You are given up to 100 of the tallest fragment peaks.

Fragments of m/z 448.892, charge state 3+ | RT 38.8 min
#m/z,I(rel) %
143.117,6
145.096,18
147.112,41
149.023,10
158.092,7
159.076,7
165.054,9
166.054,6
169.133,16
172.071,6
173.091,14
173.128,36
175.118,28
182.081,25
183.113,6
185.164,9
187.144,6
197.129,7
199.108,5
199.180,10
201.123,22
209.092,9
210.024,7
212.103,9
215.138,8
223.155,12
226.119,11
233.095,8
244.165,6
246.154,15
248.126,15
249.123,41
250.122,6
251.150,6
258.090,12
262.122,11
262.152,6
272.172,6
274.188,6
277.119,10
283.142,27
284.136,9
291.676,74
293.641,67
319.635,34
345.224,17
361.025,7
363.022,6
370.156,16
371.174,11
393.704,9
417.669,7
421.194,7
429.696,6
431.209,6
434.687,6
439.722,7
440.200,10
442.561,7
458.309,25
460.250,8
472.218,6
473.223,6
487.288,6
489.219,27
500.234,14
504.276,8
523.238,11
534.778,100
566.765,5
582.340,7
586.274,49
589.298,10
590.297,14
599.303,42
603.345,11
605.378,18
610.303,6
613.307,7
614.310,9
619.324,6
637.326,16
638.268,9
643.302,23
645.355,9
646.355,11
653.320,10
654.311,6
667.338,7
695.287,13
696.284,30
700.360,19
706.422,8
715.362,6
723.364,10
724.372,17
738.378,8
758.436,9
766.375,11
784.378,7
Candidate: FEGNLSDGPRPR
Probability: 90%
PTMs: none; Chemical formula: C57H89N19O19; Calculated mass: 1343.6582 Da; Precursor neutral mass: 1343.654 Da; Stretches of unproven order: G3-D7, G8-R10
Peaks accounted for: 534.78 [y10++] | 291.68 [y5++] | 599.30 [y11++] | 249.12 [a2] | 175.12 [y1] | 590.30 [y11-H2O++] | 277.12 [b2] | 158.09 [y1-NH3] | 582.34 [y5] | 272.17 [y2]
Looks chimeric with: NRDHDTFLAVR [z=3] - 274.19 [y2] | 345.22 [y3] | 458.31 [y4] | 523.24 [b4] | 605.38 [y5] | 706.42 [y6]

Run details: Source species: Cricetulus griseus. Recorded for this sample: strain: CHO-K1 (monoclonal antibody producing); material: cells; medium: SFM-II; treatment: temperature shift to 31 °C. Digested with trypsin. MS instrument: Orbitrap Eclipse | fragmentation: HCD.